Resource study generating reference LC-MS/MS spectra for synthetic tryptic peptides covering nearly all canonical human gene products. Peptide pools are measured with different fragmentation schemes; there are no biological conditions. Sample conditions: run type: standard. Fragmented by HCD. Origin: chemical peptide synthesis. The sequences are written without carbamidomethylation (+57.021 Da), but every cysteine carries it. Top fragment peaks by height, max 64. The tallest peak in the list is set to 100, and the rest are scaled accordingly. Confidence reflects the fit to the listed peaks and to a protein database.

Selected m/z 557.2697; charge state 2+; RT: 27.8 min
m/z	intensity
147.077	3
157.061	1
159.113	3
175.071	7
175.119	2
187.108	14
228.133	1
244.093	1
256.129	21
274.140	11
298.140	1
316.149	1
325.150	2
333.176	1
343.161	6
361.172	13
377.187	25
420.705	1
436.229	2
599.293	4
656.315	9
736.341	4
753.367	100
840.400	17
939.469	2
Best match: SSVSPGYNFR 0.99
Mods: none
Monoisotopic mass: 1112.5251 Da
Precursor mass error: -0.2 ppm
Explained intensity: 97%
Identified fragments: [(175.119, "y1"), (436.229, "y3"), (599.293, "y4"), (656.315, "y5"), (753.367, "y6"), (377.187, "y6^2"), (840.400, "y7"), (420.705, "y7^2"), (939.469, "y8"), (175.071, "b2"), (274.140, "b3"), (361.172, "b4"), (736.341, "y6-NH3"), (157.061, "b2-H2O"), (256.129, "b3-H2O"), (343.161, "b4-H2O"), (147.077, "a2"), (333.176, "a4"), (159.113, "SV-CO internal"), (187.108, "SV internal")]